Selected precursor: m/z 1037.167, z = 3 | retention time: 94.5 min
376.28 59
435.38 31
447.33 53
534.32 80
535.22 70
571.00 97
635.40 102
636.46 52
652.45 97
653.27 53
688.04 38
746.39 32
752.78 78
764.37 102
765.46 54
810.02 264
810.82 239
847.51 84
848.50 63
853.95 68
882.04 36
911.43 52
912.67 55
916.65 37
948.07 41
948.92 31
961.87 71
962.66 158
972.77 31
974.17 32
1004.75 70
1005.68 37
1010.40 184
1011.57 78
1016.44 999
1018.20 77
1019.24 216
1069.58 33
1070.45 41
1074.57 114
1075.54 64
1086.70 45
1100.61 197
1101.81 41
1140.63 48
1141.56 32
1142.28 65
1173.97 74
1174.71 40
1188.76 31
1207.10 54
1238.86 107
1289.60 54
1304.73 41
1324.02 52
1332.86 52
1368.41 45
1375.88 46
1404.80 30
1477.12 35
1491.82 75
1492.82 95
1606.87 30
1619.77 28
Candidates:
#1 (+229.16)-RVPASEAEAYAEDSGC(+57.02)IYM(+15.99)ETSAK(+229.16): confident
Mods: a TMT 6/10/11-plex tag on the N-terminus, carbamidomethylation on C16, oxidation on M19 and a TMT 6/10/11-plex tag on K24
Formula: C126[13C]8H211N31[15N]2O47S2
Theoretical neutral mass: 3108.4786 Da
Explained intensity: 28%
Cleavages seen: 17 of 23
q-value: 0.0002
Observed mass: 3108.479 Da
Ions assigned:
| m/z | ion |
|---|---|
| 376.28 | y1 |
| 435.38 | b6^2 |
| 447.33 | y2 |
| 534.32 | y3 |
| 571.00 | b9^2 |
| 635.40 | y4 |
| 652.45 | b10^2 |
| 688.04 | b11^2 |
| 764.37 | y5 |
| 765.46 | y5 isotope |
| 810.02 | b13^2 |
| 882.04 | b15^2 |
| 911.43 | y6 |
| 961.87 | b16^2 |
| 1069.58 | b8 |
| 1074.57 | y7 |
| 1075.54 | y7 isotope |
| 1140.63 | b9 |
| 1141.56 | b9 isotope |
| 1404.80 | y10 |
| 1491.82 | y11 |
| 1606.87 | y12 |

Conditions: The sample comes from Paratrimastix pyriformis. Experimental condition: material: cells; tmt channels: differential centrifugation subcellular fractions (LOPIT). Digested with trypsin. The instrument in this experiment was Orbitrap Fusion; ions were fragmented by CID. Fragment tolerance: 0.5 m/z.